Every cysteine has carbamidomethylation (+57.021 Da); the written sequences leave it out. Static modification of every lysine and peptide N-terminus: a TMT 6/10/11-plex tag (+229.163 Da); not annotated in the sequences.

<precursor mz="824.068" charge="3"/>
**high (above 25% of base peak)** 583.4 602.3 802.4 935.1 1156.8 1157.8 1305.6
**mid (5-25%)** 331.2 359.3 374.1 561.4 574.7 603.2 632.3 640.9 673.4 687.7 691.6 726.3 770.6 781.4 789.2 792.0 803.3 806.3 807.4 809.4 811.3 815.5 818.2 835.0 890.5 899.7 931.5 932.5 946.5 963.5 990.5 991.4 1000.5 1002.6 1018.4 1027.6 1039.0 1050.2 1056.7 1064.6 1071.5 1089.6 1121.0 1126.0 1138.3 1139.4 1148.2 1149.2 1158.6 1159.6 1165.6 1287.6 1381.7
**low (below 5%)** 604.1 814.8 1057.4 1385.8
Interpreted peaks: y6 = 963.5, y7 = 1064.6, y8 = 1165.6, y8(2+) = 583.4, y9(2+) = 640.9, y10 = 1381.7, y10(2+) = 691.6, y12(2+) = 770.6, y13(2+) = 835.0, y14(2+) = 899.7, y15(2+) = 935.1, y18(2+) = 1056.7, b1 = 359.3, b4 = 602.3, b5 = 673.4, b6 = 802.4, b7 = 931.5, b8 = 1018.4, b9 = 1089.6, b11 = 1305.6, y6-17 = 946.5, y14-18(2+) = 890.5, b8-18 = 1000.5, b9-18 = 1071.5, b11-18 = 1287.6, a1 = 331.2, a8 or y16-18(2+) = 990.5, prec-18(3+) = 818.2, b4 M+1 = 603.2, b6 M+1 = 803.3, b7 M+1 = 932.5
Sequence: EGGEAEESATDTTSETNKR
Match confidence: 99%
Chemical formula: C93[13C]8H166N26[15N]2O43
Calculated monoisotopic mass: 2469.1873 Da
Backbone bonds with an ion: 11 of 18

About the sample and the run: Taxonomy: Homo sapiens. Sample details: fraction: 2. The digesting enzyme was trypsin. Tandem mass spectra were obtained on Orbitrap Fusion Lumos by means of CID fragmentation. Expect fragment mass errors of up to 0.5 m/z.